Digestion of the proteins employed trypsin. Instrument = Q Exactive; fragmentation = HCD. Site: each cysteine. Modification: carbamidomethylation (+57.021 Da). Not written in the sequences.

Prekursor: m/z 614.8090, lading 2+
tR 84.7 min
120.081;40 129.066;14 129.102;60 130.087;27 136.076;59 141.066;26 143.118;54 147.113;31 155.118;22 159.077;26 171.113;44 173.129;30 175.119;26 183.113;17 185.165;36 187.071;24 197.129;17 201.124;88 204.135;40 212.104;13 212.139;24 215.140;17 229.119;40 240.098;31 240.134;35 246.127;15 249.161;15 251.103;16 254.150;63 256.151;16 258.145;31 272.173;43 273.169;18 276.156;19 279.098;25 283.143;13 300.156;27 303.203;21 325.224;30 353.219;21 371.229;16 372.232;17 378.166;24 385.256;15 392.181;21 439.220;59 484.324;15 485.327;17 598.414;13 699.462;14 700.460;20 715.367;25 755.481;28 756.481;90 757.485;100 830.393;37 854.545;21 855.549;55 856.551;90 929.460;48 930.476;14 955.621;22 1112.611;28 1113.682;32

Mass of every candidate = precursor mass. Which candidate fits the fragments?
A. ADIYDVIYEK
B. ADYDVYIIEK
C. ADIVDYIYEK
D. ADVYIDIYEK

Candidate C. Matching the b and y ions to the spectrum gives 6 for A, 3 for B, 8 for C and 4 for D.

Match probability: 99%
Ions assigned: [(129.102, "y1-H2O"), (130.087, "y1-NH3"), (136.076, "Imm-Y"), (147.113, "y1"), (159.077, "a2"), (187.071, "b2"), (258.145, "y2-H2O"), (276.156, "y2"), (300.156, "b3"), (378.166, "VDY internal"), (392.181, "DYI internal"), (439.220, "y3"), (715.367, "y5"), (830.393, "y6"), (929.460, "y7")]